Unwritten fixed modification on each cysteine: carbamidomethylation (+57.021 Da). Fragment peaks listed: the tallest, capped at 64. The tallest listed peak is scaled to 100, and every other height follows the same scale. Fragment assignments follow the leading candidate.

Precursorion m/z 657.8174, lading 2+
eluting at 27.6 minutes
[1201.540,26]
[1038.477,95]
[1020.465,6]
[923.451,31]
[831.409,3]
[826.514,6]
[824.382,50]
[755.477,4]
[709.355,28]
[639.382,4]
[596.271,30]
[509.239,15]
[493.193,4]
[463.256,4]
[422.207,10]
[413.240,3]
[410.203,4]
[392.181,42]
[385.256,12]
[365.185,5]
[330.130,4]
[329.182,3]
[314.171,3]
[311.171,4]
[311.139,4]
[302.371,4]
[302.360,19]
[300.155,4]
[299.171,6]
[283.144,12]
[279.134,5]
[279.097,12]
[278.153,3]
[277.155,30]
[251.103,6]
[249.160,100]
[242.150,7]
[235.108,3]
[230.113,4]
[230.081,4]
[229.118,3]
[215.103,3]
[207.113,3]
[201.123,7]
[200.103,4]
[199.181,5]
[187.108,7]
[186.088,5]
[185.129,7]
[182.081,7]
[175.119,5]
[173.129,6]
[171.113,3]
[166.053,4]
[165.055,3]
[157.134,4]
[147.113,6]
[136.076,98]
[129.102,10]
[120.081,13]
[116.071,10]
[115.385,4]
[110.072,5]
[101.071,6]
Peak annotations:
ion	m/z
a_2+	249.16
Y immonium	136.08
y_10+	1038.48
y_8+	824.38
b_3+	392.18
y_9+	923.45
y_6+	596.27
b_2+	277.16
y_7+	709.36
y_11+	1201.54
y_5+	509.24
internal YD	279.10
y_4+	422.21
y_1-H2O+	129.10
internal DV-CO	187.11
internal LS	201.12
y_1+	147.11
y_10-H2O+	1020.47
internal LS-CO	173.13
internal YD-CO	251.10
y_3+	365.19
internal DVD	330.13
internal YDVD	493.19
internal DV	215.10
y_2+	278.15
internal DL	229.12
Top candidate: IYDVDLSSGSMK
Confidence: 99%
Runners-up: n/a
Monoisotopic mass: 1313.6173 Da
Share of listed intensity explained: 75%
Bonds covered: 11 of 11
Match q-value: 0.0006
Source protein: Tol-Pal system protein TolB (tolB, Q5ZV69)
Residues: 258-269
Taxon: Legionella pneumophila
Measured neutral mass: 1313.620 Da
Order not fixed by the main ion series: none

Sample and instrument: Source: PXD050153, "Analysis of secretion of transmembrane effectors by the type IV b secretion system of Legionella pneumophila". Sample organism: Legionella pneumophila. Proteolysis was carried out with trypsin. Fragmentation was carried out by HCD, with Q Exactive as the instrument.